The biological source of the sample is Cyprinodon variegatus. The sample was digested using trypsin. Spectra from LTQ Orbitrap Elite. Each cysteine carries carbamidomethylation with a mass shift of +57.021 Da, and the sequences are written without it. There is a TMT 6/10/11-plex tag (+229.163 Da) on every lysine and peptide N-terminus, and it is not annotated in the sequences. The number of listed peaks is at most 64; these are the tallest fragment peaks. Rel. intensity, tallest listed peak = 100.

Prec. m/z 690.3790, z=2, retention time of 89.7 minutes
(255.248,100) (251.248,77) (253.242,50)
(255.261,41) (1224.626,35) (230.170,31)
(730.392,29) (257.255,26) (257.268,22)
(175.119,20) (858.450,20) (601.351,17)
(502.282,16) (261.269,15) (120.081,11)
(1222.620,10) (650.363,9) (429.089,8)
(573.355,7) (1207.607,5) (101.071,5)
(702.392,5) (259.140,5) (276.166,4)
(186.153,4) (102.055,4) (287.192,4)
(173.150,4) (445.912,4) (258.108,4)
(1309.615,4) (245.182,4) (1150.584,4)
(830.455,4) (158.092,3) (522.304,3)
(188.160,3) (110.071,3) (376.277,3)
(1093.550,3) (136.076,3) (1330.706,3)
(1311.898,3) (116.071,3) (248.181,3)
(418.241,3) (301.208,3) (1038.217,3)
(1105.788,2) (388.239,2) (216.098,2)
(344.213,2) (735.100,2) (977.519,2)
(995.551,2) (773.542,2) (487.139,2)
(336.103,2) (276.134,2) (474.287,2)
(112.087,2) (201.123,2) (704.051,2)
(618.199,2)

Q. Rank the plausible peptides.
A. GTNVEQFVTR
Match confidence: 0.99

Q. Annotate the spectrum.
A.
mz,ion
101.071,immonium Q
102.055,immonium E
112.087,immonium R-NH3
120.081,immonium F
158.092,y1-NH3
175.119,y1
230.170,cleaved tag
259.140,y2-NH3
276.166,y2
287.192,b1
388.239,b2
474.287,a3
502.282,b3
522.304,y4
573.355,a4
601.351,b4
650.363,y5
730.392,b5
830.455,a6
858.450,b6

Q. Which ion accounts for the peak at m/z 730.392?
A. m/z 730.392 is identified as b5, representing the first 5 residues (GTNVE), charge 1+.

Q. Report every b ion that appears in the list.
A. b1, b2, b3, b4, b5 and b6.

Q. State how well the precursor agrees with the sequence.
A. The mass error is +1.9 ppm, as the calculated m/z is 690.3777.

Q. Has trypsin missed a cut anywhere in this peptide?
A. No.